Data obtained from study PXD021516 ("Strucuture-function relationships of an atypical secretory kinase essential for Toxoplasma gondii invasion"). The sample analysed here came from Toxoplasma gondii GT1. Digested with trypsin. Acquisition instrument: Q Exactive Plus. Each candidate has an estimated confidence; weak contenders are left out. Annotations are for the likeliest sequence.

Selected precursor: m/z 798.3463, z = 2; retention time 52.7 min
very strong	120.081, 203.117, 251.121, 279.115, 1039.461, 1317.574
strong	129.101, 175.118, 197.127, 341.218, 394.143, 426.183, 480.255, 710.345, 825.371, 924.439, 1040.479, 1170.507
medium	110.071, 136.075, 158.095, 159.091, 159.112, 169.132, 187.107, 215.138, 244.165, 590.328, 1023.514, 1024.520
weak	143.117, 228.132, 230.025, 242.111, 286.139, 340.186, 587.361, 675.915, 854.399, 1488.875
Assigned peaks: 175.118 = y1 +R | 480.255 = y4 +TGF | 710.345 = y6 +TE | 825.371 = y7 +D | 924.439 = y8 +V | 1039.461 = y9 +D | 1170.507 = y10 +M | 1317.574 = y11 +F | 279.115 = b2 +FM | 426.183 = b3 +F | 251.121 = a2 | 394.143 = int FMD | 120.081 = Imm-F
Proposed peptide: FMFMDVDTETGFR
Match probability: 99%
Runners-up: -
PTMs: none
Formula: C71H102N16O22S2
Calculated monoisotopic mass: 1594.6796 Da
Precursor mass error: -1.0 ppm
Intensity explained: 68%
Bond coverage: 8 of 12
Measured neutral mass: 1594.678 Da